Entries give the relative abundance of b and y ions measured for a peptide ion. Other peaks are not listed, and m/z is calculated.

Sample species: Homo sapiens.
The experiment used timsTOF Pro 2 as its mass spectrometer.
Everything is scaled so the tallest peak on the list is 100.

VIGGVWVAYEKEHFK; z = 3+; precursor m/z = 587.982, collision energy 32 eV
327.2027/97 b4,
431.2401/82 y3,
526.2640/69 y8(2+),
612.3504/66 b6,
718.3721/100 y11(2+),
1051.5208/76 y8

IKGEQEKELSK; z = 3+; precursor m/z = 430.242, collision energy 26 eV
428.2504/32 b4,
476.2715/86 y4,
524.2695/99 y9(2+),
588.3170/100 y10(2+),
604.3665/66 y5,
733.4091/79 y6,
861.4677/29 y7,
942.4891/32 b8,
990.5102/62 y8,
1047.5317/30 y9

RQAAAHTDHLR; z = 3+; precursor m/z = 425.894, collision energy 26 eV
249.6428/59 b5(2+),
288.2030/34 y2,
356.2041/30 b3,
368.6961/22 b7(2+),
425.2619/69 y3,
426.2096/46 b8(2+),
427.2412/79 b4,
498.2783/100 b5,
540.2889/44 y4,
551.2811/77 b10(2+),
560.2863/18 y10(2+),
641.3365/35 y5,
851.4119/19 b8,
920.4697/22 y8

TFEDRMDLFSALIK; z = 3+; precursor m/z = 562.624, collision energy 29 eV
260.1969/100 y2,
531.3501/51 y5,
649.2940/48 b5,
654.8527/32 y11(2+),
678.4185/11 y6,
719.3740/14 y12(2+),
792.9081/25 y13(2+),
895.3615/66 b7

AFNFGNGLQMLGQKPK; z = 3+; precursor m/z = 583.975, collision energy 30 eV
219.1128/11 b2,
244.1656/28 y2,
333.1557/19 b3,
372.2605/36 y3,
465.2655/38 y8(2+),
480.2242/21 b4,
500.3191/19 y4,
521.8075/36 y9(2+),
550.3182/61 y10(2+),
557.3406/100 y5,
607.3397/28 y11(2+),
635.8505/35 y12(2+),
670.4246/26 y6,
708.3100/30 b7,
709.3846/11 y13(2+),
766.4061/9 y14(2+),
801.4651/50 y7,
929.5237/61 y8,
1099.6293/20 y10,
1213.6721/42 y11,
1270.6936/10 y12

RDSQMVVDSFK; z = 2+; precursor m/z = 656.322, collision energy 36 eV
272.1353/37 b2,
294.1812/89 y2,
359.1674/71 b3,
381.2133/29 y3,
487.2259/30 b4,
496.2402/8 y4,
595.3086/30 y5,
618.2664/100 b5,
694.3770/17 y6,
717.3348/62 b6,
816.4033/40 b7,
931.4302/35 b8,
1018.4622/37 b9,
1040.5081/21 y9,
1155.5350/16 y10,
1165.5306/9 b10

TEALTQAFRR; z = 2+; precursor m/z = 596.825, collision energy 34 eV
231.0975/47 b2,
302.1347/58 b3,
415.2187/100 b4,
478.2885/29 y3,
516.2664/59 b5,
549.3256/97 y4,
677.3842/28 y5,
715.3621/29 b7,
778.4318/38 y6,
891.5159/26 y7,
962.5530/47 y8,
1018.5316/43 b9

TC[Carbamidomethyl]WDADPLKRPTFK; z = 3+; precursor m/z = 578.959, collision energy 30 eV
262.0856/57 b2,
395.2289/28 y3,
445.2845/24 y7(2+),
492.2816/30 y4,
493.8109/100 y8(2+),
551.3244/27 y9(2+),
563.1918/21 b4,
586.8430/32 y10(2+),
644.3564/25 y11(2+),
648.3828/72 y5,
737.3961/89 y12(2+),
776.4777/46 y6,
817.4114/13 y13(2+),
846.3087/56 b7,
889.5618/54 y7,
986.6146/39 y8,
1101.6415/23 y9

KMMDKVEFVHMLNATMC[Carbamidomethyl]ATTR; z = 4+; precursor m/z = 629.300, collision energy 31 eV
260.1427/5 b2,
367.1904/9 b6(2+),
377.2143/23 y3,
391.1832/6 b3,
448.2514/62 y4,
506.2101/29 b4,
608.2820/100 y5,
623.3096/32 b10(2+),
634.3051/29 b5,
688.8298/38 b11(2+),
739.3226/49 y6,
745.3718/40 b12(2+),
802.3933/13 b13(2+),
837.9119/37 b14(2+),
840.3702/35 y7,
888.4357/26 b15(2+),
911.4073/14 y8,
953.9559/12 b16(2+),
1025.4503/25 y9,
1033.9713/6 b17(2+),
1245.6118/15 b10

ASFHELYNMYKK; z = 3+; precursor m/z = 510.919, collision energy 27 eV
275.2078/68 y2,
438.2711/27 y3,
443.2037/41 b4,
480.2546/81 y7(2+),
569.3116/56 y4,
572.2463/58 b5,
613.3054/83 y9(2+),
683.3545/53 y5,
685.3304/89 b6,
686.8395/66 y10(2+),
730.3556/100 y11(2+),
846.4178/34 y6,
848.3937/59 b7,
959.5019/23 y7,
1088.5444/68 y8

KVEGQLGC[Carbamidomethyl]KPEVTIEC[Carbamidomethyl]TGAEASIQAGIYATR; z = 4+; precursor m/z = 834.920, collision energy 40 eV
276.1666/12 y2,
328.1923/31 b6(2+),
347.2037/100 y3,
357.2133/21 b3,
440.2378/71 y8(2+),
510.2671/62 y4,
540.2958/44 y10(2+),
542.2933/66 b5,
613.8135/41 b11(2+),
623.3511/56 y5,
640.3357/38 y12(2+),
655.3774/14 b6,
663.3477/36 b12(2+),
680.3726/44 y6,
704.3650/45 y14(2+),
712.3988/10 b7,
713.8716/51 b13(2+),
751.4097/37 y7,
770.4136/43 b14(2+),
834.9041/42 y16(2+),
834.9349/55 b15(2+),
872.4294/58 b8,
879.4683/64 y8,
955.9675/22 y18(2+),
992.5524/29 y9,
993.9848/26 b18(2+),
1006.4913/11 y19(2+),
1029.5034/32 b19(2+),
1079.5844/10 y10,
1094.0247/44 b20(2+),
1129.5432/51 b21(2+),
1150.6215/11 y11,
1173.0592/21 b22(2+),
1226.6198/11 b11,
1279.6641/38 y12,
1325.6882/56 b12,
1341.6467/35 y25(2+),
1350.7012/30 y13,
1407.7227/26 y14,
1508.7704/23 y15,
1668.8010/23 y16,
1668.8625/23 b15

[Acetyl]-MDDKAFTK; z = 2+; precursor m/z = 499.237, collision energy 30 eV
248.1605/31 y2,
289.0853/12 b2,
395.2289/50 y3,
404.1122/5 b3,
466.2660/100 y4,
594.3610/39 y5,
603.2443/27 b5,
709.3879/5 y6,
750.3127/6 b6,
824.4149/33 y7